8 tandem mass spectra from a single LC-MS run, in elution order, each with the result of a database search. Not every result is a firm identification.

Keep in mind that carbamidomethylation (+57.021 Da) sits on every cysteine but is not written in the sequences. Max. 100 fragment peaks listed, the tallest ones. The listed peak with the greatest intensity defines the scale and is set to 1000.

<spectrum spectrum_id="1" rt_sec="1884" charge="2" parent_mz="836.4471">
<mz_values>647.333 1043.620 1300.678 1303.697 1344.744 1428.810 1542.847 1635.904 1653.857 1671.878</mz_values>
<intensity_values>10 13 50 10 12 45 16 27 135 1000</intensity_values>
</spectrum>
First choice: ENKPCILGLATGSSPK
Probability correct: 90%
Molecular formula: C71H122N20O24S | Protein match: Glucosamine-6-phosphate deaminase (SAMN05444388_105128, A0A1M5NVX4) | Organism: Flavobacterium johnsoniae | Precursor neutral mass: 1670.880 Da
Fragment matches:
647.333 y7
1043.620 y11
1300.678 y13
1428.810 y14
1542.847 y15

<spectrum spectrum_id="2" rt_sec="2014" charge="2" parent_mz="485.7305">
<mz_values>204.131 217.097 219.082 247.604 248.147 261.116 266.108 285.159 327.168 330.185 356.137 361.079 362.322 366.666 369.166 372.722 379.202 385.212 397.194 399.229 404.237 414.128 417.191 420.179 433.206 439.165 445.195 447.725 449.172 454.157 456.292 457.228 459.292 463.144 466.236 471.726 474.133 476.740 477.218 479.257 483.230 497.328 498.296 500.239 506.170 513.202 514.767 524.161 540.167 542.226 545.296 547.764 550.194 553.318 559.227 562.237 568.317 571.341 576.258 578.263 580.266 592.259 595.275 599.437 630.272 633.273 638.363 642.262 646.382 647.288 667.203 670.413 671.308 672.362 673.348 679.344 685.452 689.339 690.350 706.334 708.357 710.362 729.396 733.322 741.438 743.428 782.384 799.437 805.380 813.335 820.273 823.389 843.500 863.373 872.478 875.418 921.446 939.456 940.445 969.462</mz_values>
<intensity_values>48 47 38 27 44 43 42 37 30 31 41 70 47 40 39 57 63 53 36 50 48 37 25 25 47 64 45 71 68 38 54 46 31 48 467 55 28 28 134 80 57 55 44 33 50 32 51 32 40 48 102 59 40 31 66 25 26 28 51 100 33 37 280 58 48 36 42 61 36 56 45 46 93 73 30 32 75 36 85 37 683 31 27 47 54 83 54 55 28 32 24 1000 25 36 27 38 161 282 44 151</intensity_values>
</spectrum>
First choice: FDLESMTK
Probability correct: 99%
Molecular formula: C42H67N9O15S | Precursor neutral mass: 969.446 Da
Fragment matches:
379.202 y3
445.195 DLES internal
449.172 ESMT internal
466.236 y4
477.218 parent-NH3++
592.259 b5
595.275 y5
690.350 y6-H2O
708.357 y6
805.380 y7-H2O
823.389 y7

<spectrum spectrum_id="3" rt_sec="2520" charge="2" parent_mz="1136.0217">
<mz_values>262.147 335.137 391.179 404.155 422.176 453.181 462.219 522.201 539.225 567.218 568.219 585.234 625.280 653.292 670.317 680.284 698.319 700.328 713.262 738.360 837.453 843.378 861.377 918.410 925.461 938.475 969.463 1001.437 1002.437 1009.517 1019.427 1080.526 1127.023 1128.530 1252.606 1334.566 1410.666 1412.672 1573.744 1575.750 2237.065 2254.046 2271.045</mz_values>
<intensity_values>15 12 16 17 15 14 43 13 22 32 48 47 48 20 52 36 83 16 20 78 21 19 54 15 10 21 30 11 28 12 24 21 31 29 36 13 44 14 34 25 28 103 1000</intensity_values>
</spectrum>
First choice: NGYSYIYGTGDAATVLYAEDK
Probability correct: 99%
Molecular formula: C102H147N23O36 | Precursor neutral mass: 2270.029 Da
Fragment matches:
335.137 b3
391.179 y3
404.155 b4-H2O
462.219 y4
567.218 b5-H2O
585.234 b5
625.280 y5
670.317 a6
698.319 b6
738.360 y6
843.378 b7-H2O
861.377 b7
918.410 b8
925.461 y17++
938.475 y8
1001.437 b9-H2O
1002.437 b9-NH3
1009.517 y9
1019.427 b9
1127.023 parent-H2O++
1252.606 y12
1410.666 y14
1573.744 y15
2271.045 parent

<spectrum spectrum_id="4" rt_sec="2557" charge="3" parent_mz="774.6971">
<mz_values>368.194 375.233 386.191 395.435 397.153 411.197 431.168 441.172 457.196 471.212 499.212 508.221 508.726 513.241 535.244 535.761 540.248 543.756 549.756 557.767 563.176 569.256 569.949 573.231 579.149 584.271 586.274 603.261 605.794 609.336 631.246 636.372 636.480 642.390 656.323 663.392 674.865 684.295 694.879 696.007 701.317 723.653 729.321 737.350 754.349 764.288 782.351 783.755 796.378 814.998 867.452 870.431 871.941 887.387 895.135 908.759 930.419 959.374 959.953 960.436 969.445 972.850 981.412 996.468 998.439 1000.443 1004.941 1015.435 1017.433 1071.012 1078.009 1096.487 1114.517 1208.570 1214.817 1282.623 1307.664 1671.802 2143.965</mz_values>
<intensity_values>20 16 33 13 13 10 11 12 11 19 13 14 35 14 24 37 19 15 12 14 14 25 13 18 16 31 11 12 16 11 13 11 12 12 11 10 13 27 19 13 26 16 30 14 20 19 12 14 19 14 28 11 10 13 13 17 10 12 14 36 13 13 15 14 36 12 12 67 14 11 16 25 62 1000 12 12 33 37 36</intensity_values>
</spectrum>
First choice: GQSIDTNQNGVPDELESYLDK
Probability correct: 60%
Close rivals: something else (40%)
Precursor neutral mass: 2321.069 Da
Fragment matches:
368.194 b4-H2O
584.271 b6-H2O
754.349 y6
867.452 y7
959.953 y17-H2O++
960.436 y17-NH3++
1015.435 b10
1096.487 b11-H2O
1114.517 b11
1208.570 y10

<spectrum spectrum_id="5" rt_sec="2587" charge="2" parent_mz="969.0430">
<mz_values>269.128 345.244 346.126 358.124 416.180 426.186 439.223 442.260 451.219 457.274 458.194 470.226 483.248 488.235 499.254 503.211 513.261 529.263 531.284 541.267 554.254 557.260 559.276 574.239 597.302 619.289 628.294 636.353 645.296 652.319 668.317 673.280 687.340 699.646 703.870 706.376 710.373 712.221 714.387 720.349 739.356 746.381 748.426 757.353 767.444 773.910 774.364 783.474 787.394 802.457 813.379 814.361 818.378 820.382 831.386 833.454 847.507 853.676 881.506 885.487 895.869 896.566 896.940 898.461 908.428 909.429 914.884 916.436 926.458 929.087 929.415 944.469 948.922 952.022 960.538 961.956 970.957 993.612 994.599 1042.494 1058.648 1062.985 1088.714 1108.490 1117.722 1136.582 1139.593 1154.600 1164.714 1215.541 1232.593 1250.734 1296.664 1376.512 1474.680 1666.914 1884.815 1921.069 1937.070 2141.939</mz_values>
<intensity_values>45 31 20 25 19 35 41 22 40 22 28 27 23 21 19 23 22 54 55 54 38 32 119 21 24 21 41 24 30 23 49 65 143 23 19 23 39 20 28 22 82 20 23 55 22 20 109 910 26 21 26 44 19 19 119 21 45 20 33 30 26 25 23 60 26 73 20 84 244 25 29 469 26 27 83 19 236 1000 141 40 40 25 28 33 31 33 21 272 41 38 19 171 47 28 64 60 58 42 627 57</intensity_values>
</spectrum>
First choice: GTITDAQSGIPIPGANVVVK
Probability correct: 99%
Molecular formula: C85H145N23O28 | Protein match: SusC-like TonB-dependent receptor (Fjoh_2043, A5FI95) | Organism: Flavobacterium johnsoniae | Precursor neutral mass: 1936.071 Da
Fragment matches:
345.244 y3
416.180 TDAQ internal
470.226 b5-H2O
488.235 b5
541.267 b6-H2O
559.276 b6
687.340 b7
774.364 b8
783.474 y8
813.379 b9-H2O
814.361 b9-NH3
831.386 b9
833.454 y17++
881.506 y18-NH3++
896.566 y9
926.458 b10-H2O
944.469 b10
960.538 parent-NH3++
993.612 y10
1136.582 b12-H2O
1154.600 b12
1250.734 y13
1937.070 parent

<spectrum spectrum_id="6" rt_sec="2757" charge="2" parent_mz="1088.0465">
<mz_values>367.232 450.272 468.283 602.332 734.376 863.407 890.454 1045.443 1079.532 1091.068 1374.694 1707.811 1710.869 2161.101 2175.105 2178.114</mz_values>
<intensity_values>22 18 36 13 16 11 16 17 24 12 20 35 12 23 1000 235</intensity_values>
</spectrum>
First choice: VPAVTPAEYNTYITTYPFK
Probability correct: 60%
Close rivals: something else (40%)
Precursor neutral mass: 2174.078 Da
Fragment matches:
367.232 b4
450.272 b5-H2O
468.283 b5
1079.532 parent-NH3++
1707.811 y14
2175.105 parent

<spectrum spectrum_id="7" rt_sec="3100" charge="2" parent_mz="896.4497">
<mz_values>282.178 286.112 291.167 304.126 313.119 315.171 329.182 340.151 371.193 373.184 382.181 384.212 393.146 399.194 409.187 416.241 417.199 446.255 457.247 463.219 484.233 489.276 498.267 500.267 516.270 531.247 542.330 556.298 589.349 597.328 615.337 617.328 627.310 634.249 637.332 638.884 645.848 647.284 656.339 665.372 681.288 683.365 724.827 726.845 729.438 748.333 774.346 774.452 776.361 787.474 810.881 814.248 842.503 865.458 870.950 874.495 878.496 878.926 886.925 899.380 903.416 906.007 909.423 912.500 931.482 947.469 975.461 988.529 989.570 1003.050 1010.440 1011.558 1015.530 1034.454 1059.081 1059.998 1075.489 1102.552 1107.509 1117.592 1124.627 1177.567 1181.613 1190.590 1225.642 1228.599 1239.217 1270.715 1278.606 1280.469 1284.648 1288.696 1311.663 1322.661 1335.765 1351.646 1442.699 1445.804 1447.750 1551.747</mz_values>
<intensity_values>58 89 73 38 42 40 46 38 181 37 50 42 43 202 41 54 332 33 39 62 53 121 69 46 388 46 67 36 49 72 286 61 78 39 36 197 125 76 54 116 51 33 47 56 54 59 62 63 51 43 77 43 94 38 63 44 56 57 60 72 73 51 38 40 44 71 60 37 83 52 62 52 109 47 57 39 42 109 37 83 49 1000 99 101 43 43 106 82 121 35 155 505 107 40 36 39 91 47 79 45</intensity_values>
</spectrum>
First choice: SESLVVPTMAEMLAEGK
Probability correct: 90%
Molecular formula: C76H130N18O27S2 | Precursor neutral mass: 1790.885 Da
Fragment matches:
315.171 y3-H2O
371.193 LAEG internal
399.194 b4-H2O
417.199 b4
498.267 b5-H2O
500.267 y5-NH3
516.270 b5
597.328 b6-H2O
615.337 b6
1015.530 b10
1177.567 y11

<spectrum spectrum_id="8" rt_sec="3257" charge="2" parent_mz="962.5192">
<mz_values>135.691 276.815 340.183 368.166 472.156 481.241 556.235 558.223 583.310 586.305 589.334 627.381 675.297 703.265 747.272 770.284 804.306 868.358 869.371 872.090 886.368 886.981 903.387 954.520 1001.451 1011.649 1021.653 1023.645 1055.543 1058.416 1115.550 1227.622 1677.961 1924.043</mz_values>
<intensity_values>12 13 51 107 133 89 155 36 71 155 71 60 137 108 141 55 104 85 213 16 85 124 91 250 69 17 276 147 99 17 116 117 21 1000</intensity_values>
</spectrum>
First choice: NGCGNTVTVPILAPLELR
Probability correct: 60%
Close rivals: something else (40%)
Precursor neutral mass: 1923.024 Da
Fragment matches:
627.381 y5
886.368 b9-NH3
903.387 b9
1021.653 y9
1924.043 parent

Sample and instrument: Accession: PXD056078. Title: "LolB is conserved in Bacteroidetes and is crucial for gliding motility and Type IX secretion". Sample: Flavobacterium johnsoniae. Digested with trypsin. Acquired on timsTOF Pro.